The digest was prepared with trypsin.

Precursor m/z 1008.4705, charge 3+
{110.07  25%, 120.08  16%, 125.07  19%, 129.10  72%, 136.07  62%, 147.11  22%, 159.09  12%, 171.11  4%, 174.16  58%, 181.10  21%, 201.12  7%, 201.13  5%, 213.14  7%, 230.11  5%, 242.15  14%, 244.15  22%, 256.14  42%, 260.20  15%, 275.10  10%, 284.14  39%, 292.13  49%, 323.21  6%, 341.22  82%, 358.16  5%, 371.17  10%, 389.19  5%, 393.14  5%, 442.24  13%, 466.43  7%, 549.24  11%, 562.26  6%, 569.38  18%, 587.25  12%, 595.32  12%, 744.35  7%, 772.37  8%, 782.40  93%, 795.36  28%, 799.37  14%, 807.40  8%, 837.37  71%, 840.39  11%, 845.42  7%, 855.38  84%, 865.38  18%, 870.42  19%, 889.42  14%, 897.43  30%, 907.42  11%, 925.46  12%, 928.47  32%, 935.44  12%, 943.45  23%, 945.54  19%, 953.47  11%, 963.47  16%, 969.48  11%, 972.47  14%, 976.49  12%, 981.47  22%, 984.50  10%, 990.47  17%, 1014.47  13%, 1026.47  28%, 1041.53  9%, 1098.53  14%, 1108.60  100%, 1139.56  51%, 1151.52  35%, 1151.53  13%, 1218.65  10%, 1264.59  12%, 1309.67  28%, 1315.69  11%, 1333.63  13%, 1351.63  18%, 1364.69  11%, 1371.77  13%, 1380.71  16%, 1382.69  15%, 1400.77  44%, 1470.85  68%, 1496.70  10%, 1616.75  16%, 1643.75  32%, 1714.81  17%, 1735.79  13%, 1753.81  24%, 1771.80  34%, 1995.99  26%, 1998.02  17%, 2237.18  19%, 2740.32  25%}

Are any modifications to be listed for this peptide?
Nope.

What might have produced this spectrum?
{"PWSTDENLAHISYEAGILEDPDQTPPK": "90%"}

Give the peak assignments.
- 110.07: imm. H
- 129.10: y1-18
- 159.09: imm. W
- 171.11: y3^2
- 256.14: a2
- 284.14: b2
- 323.21: y3-18
- 341.22: y3
- 371.17: b3
- 587.25: b5
- 782.40: y7
- 897.43: y8
- 928.47: y17-17^2
- 990.47: b18-18^2
- 1026.47: y9
- 1139.56: y10
- 1151.52: b10
- 1264.59: b11
- 1309.67: y12
- 1333.63: b12-18
- 1351.63: b12
- 1380.71: y13
- 1496.70: b13-18
- 1643.75: b14
- 1753.81: b16-18
- 1771.80: b16
- 2740.32: y25

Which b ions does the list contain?
b2, b3, b5, b10, b11, b12, b14 and b16.